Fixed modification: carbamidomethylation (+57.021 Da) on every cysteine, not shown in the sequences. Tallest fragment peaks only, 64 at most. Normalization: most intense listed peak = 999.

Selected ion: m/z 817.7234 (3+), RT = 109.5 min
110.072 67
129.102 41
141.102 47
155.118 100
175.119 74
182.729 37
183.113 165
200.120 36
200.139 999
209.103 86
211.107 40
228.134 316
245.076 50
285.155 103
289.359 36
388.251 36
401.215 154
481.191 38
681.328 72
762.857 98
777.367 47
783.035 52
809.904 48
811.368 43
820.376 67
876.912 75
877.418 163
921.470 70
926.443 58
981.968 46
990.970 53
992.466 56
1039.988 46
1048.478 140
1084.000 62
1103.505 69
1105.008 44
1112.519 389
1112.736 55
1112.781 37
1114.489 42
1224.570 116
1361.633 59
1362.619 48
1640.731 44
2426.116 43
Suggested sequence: NLGADEVLDYHSTDYTQKPER
ID confidence: 99%
Not ruled out: none
Modified residues: none
Chemical formula: C105H159N29O39
Explained intensity: 71%
Bond coverage: 13 of 20
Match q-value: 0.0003
Source protein: Enoyl reductase (ER) domain-containing protein (LOC112279286, A0A7I4DHT4)
Organism: Physcomitrium patens
Precursor neutral mass: 2450.148 Da
Annotation: immonium H 110.072, y1 175.119, a2 200.139, b2-NH3 211.107, b2 228.134, DE internal 245.076, b3 285.155, y3 401.215, TDYT internal 481.191, y11^2 681.328, y12^2 762.857, y13-H2O^2 811.368, y13^2 820.376, y14^2 876.912, y7 921.470, y15^2 926.443, y16-H2O^2 981.968, y16^2 990.970, y17^2 1048.478, y18^2 1084.000, y19-H2O^2 1103.505, y19^2 1112.519, y10 1224.570, y11 1361.633

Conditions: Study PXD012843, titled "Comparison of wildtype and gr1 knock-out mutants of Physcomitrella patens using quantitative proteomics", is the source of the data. Species of origin: Physcomitrium patens. The sample: material: protonema; treatment: high light; time: 1 h; mixed genotypes: wild type background (plastid roGFP2 sensor line) and gr1 knockout. Digestion enzyme: trypsin. Data were collected with HCD fragmentation on Q Exactive.